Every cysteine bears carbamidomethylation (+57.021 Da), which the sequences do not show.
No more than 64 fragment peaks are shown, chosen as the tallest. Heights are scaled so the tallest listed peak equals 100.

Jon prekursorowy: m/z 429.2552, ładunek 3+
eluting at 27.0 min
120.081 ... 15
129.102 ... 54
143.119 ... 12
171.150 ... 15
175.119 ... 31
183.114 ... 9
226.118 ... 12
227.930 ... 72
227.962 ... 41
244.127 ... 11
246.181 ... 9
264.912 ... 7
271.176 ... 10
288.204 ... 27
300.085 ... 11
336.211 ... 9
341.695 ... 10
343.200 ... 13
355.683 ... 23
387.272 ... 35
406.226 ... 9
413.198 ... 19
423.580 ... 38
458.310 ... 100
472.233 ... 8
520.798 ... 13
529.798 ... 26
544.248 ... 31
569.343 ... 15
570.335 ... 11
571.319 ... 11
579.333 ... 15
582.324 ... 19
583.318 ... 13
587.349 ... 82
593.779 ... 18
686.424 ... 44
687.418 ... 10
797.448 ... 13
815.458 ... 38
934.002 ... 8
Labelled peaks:
mz,ion
175.12,y1 +R
288.20,y2 +L
387.27,y3 +V
458.31,y4 +A
587.35,y5 +E
686.42,y6 +V
815.46,y7 +E
529.80,y9 2+ +DK
579.33,y10 2+ +V
343.20,b3 +KVD
271.18,y2-NH3
569.34,y5-H2O
570.34,y5-NH3
797.45,y7-H2O
520.80,y9-H2O 2+
582.32,b5-H2O
583.32,b5-NH3
341.70,b6-NH3 2+
423.58,parent-NH3 3+
Sequence: KVDKEVEAVLR
Confidence in the match: 0.99
Modified residues: none
Formula: C56H100N16O18
Monoisotopic mass: 1284.7402 Da
Precursor error: +2.8 ppm
Share of listed intensity explained: 57%
Cleavages seen: 10 of 10
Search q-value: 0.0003
From protein: Carboxymethylenebutenolidase homolog (Cmbl, G5B709)
Location: 105-115
Precursor neutral mass: 1284.744 Da

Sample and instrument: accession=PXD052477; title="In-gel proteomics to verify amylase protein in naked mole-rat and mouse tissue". The study's record names Mus musculus and Heterocephalus glaber. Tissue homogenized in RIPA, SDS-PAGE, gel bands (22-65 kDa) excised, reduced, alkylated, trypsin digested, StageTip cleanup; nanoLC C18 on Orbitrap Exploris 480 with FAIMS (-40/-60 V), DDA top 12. Conditions of this sample: extract: in-gel tryptic digest. Proteins were digested with trypsin. Mass spectrometer: Orbitrap Exploris 480. Fragmentation method: HCD.